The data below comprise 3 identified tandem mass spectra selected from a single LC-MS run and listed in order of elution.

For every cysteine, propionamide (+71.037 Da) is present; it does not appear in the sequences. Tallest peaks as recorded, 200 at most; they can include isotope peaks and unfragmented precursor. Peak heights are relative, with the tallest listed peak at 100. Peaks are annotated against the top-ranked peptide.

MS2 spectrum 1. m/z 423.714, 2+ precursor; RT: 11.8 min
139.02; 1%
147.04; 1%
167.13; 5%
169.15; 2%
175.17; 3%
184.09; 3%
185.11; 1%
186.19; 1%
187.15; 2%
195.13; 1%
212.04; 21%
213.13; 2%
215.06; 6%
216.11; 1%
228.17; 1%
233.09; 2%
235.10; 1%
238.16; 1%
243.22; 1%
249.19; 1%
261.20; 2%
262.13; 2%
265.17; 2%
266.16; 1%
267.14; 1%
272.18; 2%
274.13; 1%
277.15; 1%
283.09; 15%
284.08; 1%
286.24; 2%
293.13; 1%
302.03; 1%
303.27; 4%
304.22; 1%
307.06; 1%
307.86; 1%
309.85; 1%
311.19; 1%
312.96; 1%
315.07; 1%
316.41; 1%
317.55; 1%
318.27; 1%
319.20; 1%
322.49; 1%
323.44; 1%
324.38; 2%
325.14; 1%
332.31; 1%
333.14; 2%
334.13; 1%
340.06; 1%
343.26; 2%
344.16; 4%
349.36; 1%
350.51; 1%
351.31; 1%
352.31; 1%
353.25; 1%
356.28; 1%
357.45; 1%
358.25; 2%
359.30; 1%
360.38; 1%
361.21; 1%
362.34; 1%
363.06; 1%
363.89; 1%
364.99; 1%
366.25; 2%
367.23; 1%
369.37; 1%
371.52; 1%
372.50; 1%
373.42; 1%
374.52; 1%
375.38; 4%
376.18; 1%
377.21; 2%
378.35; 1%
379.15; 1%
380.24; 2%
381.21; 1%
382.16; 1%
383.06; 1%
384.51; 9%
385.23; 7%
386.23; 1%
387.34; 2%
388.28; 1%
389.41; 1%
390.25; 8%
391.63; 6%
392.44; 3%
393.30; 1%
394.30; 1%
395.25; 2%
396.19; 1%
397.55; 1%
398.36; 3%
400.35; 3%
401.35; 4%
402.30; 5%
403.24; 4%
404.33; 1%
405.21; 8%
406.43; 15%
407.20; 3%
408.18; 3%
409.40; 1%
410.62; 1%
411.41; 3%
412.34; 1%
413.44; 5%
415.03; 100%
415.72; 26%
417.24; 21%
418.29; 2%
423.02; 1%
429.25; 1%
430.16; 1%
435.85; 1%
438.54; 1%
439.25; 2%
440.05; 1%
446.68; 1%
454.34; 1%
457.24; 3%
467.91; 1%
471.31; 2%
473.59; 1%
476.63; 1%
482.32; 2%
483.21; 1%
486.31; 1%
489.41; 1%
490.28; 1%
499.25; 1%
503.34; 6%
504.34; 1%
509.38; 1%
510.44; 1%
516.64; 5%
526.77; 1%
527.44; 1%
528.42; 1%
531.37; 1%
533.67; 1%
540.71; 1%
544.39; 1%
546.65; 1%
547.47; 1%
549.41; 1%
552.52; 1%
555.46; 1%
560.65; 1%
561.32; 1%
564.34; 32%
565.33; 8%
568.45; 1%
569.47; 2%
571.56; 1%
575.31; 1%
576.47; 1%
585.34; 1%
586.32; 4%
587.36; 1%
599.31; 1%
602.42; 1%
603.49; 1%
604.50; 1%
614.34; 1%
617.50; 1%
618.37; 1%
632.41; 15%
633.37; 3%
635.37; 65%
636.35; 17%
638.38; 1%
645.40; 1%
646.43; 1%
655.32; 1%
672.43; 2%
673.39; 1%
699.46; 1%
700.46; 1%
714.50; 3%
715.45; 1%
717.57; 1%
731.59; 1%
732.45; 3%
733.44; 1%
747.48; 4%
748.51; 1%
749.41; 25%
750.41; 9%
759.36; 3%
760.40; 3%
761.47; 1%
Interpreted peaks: 175.17 = y(1); 184.09 = a(2); 212.04 = b(2); 265.17 = b(3)-H2O; 283.09 = b(3); 303.27 = y(2); 402.30 = a(4); 415.03 = parent-H2O++; 417.24 = y(3); 418.29 = y(3) isotope; 564.34 = y(4); 565.33 = y(4) isotope; 635.37 = y(5); 636.35 = y(5) isotope; 732.45 = y(6)-NH3; 733.44 = y(6)-NH3 isotope; 749.41 = y(6); 750.41 = y(6) isotope
Best match: PNAFNQR - 99%
Theoretical neutral mass: 845.4144 Da
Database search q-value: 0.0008

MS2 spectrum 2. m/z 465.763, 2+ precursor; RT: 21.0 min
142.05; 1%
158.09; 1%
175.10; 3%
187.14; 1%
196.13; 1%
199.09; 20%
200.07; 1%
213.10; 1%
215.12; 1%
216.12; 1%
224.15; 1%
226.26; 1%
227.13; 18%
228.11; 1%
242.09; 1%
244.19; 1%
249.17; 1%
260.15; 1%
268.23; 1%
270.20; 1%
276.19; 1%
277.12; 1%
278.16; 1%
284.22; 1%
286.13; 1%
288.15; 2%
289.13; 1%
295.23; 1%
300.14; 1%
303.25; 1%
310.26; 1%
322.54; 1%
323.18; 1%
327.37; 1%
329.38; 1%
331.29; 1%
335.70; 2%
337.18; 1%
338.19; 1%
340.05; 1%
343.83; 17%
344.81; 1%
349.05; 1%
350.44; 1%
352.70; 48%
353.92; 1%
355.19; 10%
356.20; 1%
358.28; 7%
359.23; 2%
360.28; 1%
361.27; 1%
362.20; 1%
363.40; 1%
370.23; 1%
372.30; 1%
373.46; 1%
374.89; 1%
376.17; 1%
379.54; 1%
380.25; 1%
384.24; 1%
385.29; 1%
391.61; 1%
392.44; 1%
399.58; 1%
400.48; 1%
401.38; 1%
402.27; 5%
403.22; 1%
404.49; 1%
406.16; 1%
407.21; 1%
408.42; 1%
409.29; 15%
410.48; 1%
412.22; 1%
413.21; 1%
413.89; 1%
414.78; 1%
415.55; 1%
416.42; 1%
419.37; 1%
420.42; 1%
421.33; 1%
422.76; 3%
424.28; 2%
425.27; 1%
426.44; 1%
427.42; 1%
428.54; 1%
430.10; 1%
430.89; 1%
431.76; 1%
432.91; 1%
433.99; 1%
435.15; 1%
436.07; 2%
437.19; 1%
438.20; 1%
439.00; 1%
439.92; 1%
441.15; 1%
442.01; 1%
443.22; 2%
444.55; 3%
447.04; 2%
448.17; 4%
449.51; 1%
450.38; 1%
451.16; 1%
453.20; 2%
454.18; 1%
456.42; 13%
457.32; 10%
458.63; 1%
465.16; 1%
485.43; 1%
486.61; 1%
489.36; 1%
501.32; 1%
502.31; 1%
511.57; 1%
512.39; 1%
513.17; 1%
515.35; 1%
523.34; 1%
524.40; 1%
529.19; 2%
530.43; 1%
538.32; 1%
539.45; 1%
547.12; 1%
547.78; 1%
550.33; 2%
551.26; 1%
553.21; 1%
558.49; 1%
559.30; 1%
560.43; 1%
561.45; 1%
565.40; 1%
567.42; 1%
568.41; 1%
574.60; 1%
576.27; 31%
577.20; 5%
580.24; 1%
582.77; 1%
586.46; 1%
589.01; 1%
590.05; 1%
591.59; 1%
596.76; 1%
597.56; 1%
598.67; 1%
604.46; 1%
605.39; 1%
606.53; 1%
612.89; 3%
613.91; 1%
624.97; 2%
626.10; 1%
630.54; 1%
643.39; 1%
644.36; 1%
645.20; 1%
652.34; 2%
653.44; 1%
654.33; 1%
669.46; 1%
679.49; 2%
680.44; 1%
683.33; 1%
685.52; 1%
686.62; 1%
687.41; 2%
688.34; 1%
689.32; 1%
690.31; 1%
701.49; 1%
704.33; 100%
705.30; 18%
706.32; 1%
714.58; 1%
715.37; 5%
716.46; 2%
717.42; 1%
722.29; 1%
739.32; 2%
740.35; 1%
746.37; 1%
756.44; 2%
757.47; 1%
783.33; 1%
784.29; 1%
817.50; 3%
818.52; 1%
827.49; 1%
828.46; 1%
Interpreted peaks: 175.10 = y(1); 199.09 = a(2); 227.13 = b(2); 288.15 = y(2); 352.70 = y(5)++; 355.19 = b(3); 356.20 = b(3) isotope; 402.27 = y(3); 403.22 = y(3) isotope; 409.29 = y(6)++; 456.42 = parent-H2O++; 529.19 = b(4); 576.27 = y(4); 577.20 = y(4) isotope; 687.41 = y(5)-NH3; 688.34 = y(5)-NH3 isotope; 704.33 = y(5); 705.30 = y(5) isotope; 756.44 = b(6); 757.47 = b(6) isotope; 817.50 = y(6); 818.52 = y(6) isotope
Best match: IIQCNIR - 99%
Theoretical neutral mass: 929.5117 Da
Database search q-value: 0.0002

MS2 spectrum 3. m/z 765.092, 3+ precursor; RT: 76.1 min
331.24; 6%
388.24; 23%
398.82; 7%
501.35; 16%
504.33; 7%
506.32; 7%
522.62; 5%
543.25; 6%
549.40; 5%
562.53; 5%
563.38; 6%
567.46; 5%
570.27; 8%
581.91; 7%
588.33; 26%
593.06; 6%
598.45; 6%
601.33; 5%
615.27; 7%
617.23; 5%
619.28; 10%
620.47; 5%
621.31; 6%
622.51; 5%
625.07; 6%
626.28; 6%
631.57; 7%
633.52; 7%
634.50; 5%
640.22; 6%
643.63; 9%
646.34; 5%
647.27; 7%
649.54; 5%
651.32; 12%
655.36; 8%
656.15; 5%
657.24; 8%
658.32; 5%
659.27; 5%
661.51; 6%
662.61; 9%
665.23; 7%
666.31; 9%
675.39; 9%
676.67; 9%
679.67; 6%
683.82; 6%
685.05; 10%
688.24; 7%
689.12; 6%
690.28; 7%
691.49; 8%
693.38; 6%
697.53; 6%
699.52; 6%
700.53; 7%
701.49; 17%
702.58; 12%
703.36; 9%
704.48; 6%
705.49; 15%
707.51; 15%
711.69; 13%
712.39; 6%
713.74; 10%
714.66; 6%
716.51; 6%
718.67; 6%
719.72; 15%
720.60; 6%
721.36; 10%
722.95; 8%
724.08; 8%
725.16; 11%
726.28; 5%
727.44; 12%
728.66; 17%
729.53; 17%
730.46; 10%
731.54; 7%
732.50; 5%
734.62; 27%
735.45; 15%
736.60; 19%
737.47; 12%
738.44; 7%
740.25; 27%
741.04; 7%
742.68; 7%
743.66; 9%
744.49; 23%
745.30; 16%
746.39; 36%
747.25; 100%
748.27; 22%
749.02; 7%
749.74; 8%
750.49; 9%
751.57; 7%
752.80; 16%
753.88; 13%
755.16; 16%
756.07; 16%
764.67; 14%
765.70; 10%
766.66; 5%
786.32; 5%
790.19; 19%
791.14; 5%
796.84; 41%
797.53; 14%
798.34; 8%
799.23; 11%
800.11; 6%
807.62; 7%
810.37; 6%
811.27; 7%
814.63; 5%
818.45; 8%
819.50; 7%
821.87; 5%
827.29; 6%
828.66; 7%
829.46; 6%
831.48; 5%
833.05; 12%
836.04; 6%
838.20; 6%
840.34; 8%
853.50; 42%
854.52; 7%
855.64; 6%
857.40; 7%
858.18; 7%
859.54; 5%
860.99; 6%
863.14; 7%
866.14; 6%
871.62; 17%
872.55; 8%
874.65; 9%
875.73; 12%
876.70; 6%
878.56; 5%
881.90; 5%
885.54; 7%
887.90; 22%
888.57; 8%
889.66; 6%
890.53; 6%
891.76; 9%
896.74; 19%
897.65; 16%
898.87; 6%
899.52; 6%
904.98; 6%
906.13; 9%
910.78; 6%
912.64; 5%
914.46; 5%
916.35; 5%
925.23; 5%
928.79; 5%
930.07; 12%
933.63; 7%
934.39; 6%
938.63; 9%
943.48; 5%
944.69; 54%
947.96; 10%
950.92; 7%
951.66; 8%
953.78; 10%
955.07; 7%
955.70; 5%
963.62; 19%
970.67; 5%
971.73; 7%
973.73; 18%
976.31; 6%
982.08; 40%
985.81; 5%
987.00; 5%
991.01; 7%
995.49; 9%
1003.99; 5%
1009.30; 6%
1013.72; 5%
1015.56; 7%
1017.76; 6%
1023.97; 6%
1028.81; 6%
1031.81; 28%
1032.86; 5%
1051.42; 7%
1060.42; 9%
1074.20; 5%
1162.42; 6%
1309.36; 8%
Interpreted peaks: 331.24 = y(3); 388.24 = y(4); 501.35 = y(5); 504.33 = b(5); 588.33 = y(6); 655.36 = b(13)++; 701.49 = y(7); 705.49 = b(7); 744.49 = b(8)-H2O; 796.84 = b(16)++; 814.63 = y(8); 853.50 = b(17)++; 871.62 = y(9); 872.55 = y(9) isotope; 944.69 = b(19)-H2O++ or y(19)++; 953.78 = b(19)++; 973.73 = y(20)++; 982.08 = b(20)++; 1031.81 = b(21)++; 1060.42 = b(22)++
Best match: YAIGVNSGTDALFLGLLSLGVGR - 90%
Theoretical neutral mass: 2292.2478 Da
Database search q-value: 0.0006

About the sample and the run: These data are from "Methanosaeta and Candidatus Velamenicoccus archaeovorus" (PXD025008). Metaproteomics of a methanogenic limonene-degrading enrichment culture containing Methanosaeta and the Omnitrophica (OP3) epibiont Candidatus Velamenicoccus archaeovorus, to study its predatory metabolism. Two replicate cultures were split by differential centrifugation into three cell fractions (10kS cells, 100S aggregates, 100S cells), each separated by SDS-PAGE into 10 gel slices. Sample details: run type: fraction series; organism: Methanosaeta and Candidatus Velamenicoccus archaeovorus (enrichment culture); material: cells; medium: methanogenic medium with limonene as carbon source; extract: 10 000 S pellet (10kS cells); fraction: gel slice 02. Proteolysis was carried out with trypsin. The fragmentation method was CID, and the measurements were made on LTQ Orbitrap Velos. Expect fragment mass errors of up to 0.5 m/z.